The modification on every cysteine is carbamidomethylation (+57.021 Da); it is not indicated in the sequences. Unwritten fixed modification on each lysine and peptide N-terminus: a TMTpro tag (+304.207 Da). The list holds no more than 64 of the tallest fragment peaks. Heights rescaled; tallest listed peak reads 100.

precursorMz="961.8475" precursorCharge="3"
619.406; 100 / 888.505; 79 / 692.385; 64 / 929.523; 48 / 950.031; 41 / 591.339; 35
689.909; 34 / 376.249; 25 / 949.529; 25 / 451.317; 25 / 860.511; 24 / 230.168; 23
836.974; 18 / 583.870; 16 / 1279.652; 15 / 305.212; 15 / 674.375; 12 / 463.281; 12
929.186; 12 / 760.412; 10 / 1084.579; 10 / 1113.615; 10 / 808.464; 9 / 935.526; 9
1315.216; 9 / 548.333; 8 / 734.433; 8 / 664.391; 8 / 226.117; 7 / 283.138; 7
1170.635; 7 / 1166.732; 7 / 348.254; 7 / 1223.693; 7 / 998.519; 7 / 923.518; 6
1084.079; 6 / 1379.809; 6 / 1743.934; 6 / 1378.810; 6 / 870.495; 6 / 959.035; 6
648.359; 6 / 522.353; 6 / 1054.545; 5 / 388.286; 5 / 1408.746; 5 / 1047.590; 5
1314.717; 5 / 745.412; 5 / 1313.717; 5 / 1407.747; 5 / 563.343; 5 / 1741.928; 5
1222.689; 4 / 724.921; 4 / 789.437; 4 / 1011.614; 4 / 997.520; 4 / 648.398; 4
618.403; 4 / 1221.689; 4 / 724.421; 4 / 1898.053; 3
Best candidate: ASQTPVPQGPAS(+79.97)PDKDPAK (0.98)
Chemical formula: C105[13C]21H207N26[15N]6O41P
Explained intensity: 79%
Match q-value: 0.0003
Observed mass: 2882.521 Da
Fragment matches:
619.406; 100 y3 / 888.505; 79 b6 / 692.385; 64 b4 / 929.523; 48 ? / 950.031; 41 y13-H3PO4(2+) isotope / 591.339; 35 b3
689.909; 34 y7(2+) / 376.249; 25 b1 / 949.529; 25 y13-H3PO4(2+) / 451.317; 25 y1 / 860.511; 24 a6 / 230.168; 23 ?
836.974; 18 y11-H3PO4(2+) / 583.870; 16 y5(2+) / 1279.652; 15 ? / 305.212; 15 tag ion / 674.375; 12 b4-H2O / 463.281; 12 b2
929.186; 12 prec-H3PO4(3+) / 760.412; 10 int PDKD / 1084.579; 10 b16-H3PO4(2+) isotope / 1113.615; 10 b8 / 808.464; 9 y10-H3PO4(2+) / 935.526; 9 ?
1315.216; 9 ? / 548.333; 8 int DK / 734.433; 8 y4 / 664.391; 8 a4 / 226.117; 7 int PQ / 283.138; 7 int PQG
1170.635; 7 b9 / 1166.732; 7 y5 / 348.254; 7 a1 / 1223.693; 7 ? / 998.519; 7 y13(2+) / 923.518; 6 ?
1084.079; 6 b16-H3PO4(2+) / 1379.809; 6 y7 isotope / 1743.934; 6 ? / 1378.810; 6 y7 / 870.495; 6 b6-H2O / 959.035; 6 ?
648.359; 6 ? / 522.353; 6 y2 / 1054.545; 5 ? / 388.286; 5 ? / 1408.746; 5 b12-H3PO4 isotope / 1047.590; 5 y15-H3PO4(2+)
1314.717; 5 ? / 745.412; 5 ? / 1313.717; 5 ? / 1407.747; 5 b12-H3PO4 / 563.343; 5 a3 / 1741.928; 5 ?
1222.689; 4 ? / 724.921; 4 y8-H3PO4(2+) isotope / 789.437; 4 b5 / 1011.614; 4 ? / 997.520; 4 ? / 648.398; 4 ?
618.403; 4 ? / 1221.689; 4 ? / 724.421; 4 y8-H3PO4(2+) / 1898.053; 3 y13-H3PO4

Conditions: Digestion was done with trypsin. The fragments were produced by HCD.